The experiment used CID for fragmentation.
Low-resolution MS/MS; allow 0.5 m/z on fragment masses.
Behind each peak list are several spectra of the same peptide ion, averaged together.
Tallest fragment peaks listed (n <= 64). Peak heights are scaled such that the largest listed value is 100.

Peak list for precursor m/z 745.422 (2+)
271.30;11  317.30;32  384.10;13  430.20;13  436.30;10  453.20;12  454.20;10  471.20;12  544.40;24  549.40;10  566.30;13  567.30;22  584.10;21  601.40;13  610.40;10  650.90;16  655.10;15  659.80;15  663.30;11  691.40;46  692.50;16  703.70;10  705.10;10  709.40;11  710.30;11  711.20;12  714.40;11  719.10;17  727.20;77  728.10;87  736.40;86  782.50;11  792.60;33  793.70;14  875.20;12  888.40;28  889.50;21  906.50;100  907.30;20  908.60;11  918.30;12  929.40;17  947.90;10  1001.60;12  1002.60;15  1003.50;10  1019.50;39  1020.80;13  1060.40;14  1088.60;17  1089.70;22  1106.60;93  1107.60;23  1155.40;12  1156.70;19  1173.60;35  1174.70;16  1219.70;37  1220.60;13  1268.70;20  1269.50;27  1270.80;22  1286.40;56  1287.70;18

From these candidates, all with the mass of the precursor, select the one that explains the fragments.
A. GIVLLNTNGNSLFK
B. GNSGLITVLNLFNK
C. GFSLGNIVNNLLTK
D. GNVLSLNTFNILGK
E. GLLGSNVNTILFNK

Choice D, GNVLSLNTFNILGK.

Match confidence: 0.99
Annotated peaks:
- b3, 271.30
- y3, 317.30
- b4, 384.10
- y4, 430.20
- b5-18, 453.20
- b5, 471.20
- y5, 544.40
- b6-18, 566.30
- b6-17, 567.30
- b6, 584.10
- y11^2+, 610.40
- y6, 691.40
- y6 isotope, 692.50
- prec-18^2+, 736.40
- y7, 792.60
- y7 isotope, 793.70
- y8, 906.50
- b9-17, 929.40
- y9-18, 1001.60
- y9, 1019.50
- b10, 1060.40
- y10-18, 1088.60
- y10, 1106.60
- y10 isotope, 1107.60
- b11, 1173.60
- b11 isotope, 1174.70
- y11, 1219.70
- y11 isotope, 1220.60
- b12-18, 1268.70